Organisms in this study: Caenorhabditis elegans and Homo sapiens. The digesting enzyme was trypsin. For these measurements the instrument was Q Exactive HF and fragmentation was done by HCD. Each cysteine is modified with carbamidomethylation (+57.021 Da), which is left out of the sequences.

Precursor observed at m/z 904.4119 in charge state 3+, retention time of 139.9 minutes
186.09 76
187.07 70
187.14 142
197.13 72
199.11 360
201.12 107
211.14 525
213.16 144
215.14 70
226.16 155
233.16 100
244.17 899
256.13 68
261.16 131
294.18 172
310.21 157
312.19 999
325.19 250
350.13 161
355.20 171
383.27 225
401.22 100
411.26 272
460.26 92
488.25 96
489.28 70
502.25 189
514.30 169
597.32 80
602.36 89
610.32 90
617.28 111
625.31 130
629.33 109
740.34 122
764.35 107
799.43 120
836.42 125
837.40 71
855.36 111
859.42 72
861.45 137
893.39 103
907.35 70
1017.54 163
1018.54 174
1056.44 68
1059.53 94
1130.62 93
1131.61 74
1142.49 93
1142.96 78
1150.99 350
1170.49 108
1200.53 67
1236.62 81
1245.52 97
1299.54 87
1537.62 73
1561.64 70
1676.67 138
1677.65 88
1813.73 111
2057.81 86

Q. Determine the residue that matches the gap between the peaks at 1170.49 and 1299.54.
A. The gap comes to 129.05. The residue that fits is glutamate (E), residue mass 129.04.

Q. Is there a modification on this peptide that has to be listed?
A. None.

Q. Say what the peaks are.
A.
197.13: int. VP
199.11: b2
211.14: int. PL
213.16: int. LV
226.16: y2-18
244.17: y2
294.18: b3-18
310.21: int. PLV
312.19: b3
325.19: int. PLN
355.20: y3-18
383.27: a4
411.26: b4
488.25: int. PLNY
502.25: y4
617.28: y5
625.31: int. PLNYH
740.34: int. PLNYHD
764.35: y6
893.39: y7
907.35: y14(2+)
1017.54: b9-18
1018.54: b9-17
1056.44: y8
1142.49: y18-17(2+)
1150.99: y18(2+)
1170.49: y9
1200.53: y19(2+)
1299.54: y10
1561.64: y12
1676.67: y13
1813.73: y14

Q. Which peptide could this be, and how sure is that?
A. TPLVPLNYHDDFENYEFDEEPK
Reliability: 99%

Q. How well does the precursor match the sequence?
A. The calculated m/z comes out at 904.4098, for an error of +2.4 ppm.

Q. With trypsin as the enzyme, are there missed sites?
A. The peptide contains none.

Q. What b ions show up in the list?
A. b2, b3 and b4.